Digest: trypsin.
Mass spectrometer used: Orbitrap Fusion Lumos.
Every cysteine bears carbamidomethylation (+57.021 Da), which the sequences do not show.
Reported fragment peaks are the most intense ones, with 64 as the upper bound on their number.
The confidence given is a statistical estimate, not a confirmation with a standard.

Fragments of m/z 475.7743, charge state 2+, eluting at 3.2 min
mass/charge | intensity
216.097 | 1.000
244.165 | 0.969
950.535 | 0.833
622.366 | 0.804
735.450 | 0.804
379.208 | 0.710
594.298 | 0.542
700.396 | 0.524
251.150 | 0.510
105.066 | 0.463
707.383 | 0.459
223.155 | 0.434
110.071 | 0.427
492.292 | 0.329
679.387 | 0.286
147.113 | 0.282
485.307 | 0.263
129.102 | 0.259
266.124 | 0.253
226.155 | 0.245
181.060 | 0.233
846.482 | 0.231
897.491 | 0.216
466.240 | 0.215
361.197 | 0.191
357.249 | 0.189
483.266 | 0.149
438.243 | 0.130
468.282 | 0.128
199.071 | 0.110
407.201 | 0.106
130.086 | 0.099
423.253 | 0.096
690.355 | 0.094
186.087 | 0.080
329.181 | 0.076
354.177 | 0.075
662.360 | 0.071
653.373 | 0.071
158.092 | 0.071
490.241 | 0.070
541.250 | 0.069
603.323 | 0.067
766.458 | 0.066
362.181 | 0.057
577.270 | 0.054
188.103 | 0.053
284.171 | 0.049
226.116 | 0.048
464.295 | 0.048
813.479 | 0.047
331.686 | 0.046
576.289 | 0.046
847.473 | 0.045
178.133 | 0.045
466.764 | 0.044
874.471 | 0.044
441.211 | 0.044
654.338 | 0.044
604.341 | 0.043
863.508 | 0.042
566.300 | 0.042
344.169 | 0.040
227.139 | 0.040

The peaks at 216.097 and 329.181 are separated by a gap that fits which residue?
A difference of 113.084 is observed; it matches leucine or isoleucine (L/I), residue mass 113.084.

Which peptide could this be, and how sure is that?
SQLHQLPK [0.99]

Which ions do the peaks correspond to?
110.071 is imm. H | 129.102 is y1-H2O | 130.086 is y1-NH3 | 147.113 is y1 | 188.103 is a2 | 199.071 is b2-NH3 | 216.097 is b2 | 223.155 is internal LH-CO | 226.155 is y2-H2O | 227.139 is y2-NH3 | 244.165 is y2 | 251.150 is internal LH | 266.124 is internal HQ | 329.181 is b3 | 357.249 is y3 | 379.208 is internal QLH | 438.243 is a4 | 466.240 is b4 | 466.764 is parent-H2O 2+ | 468.282 is y4-NH3 | 485.307 is y4 | 492.292 is internal LHQL | 566.300 is a5 | 576.289 is b5-H2O | 577.270 is b5-NH3 | 594.298 is b5 | 622.366 is y5 | 679.387 is a6 | 690.355 is b6-NH3 | 707.383 is b6 | 735.450 is y6 | 846.482 is y7-NH3 | 863.508 is y7 | 950.535 is parent

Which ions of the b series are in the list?
b2, b3, b4, b5 and b6.